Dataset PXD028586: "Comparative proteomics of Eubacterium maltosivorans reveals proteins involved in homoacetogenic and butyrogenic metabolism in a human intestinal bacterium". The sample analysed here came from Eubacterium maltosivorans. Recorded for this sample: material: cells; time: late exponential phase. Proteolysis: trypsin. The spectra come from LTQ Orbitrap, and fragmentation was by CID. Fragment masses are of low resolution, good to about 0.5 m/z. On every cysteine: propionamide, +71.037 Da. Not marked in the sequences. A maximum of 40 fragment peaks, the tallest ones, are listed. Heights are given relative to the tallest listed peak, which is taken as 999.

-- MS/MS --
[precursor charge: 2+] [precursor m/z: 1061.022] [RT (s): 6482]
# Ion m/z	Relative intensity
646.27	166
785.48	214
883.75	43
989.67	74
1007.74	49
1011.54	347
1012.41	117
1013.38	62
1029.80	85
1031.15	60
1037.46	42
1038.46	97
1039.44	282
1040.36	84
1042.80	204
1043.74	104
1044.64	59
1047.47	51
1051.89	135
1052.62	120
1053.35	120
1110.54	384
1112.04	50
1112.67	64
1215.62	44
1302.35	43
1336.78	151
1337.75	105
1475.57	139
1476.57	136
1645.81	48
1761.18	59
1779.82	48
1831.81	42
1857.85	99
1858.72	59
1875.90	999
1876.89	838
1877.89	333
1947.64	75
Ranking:
  GSGGVTVARPEGFMEALTDAR (prob. 0.90)
Modifications: none; Intensity explained: 65%
Marked peaks:
1875.90 → b19
1876.89 → b19 isotope
1110.54 → y10
1011.54 → b11
785.48 → b9
646.27 → y6
1336.78 → y12
1475.57 → b15
1476.57 → b15 isotope
1051.89 → p-H2O^2+
1053.35 → y9
1012.41 → b11 isotope
1337.75 → y12 isotope
1857.85 → b19-H2O
1645.81 → y15-NH3
1215.62 → b13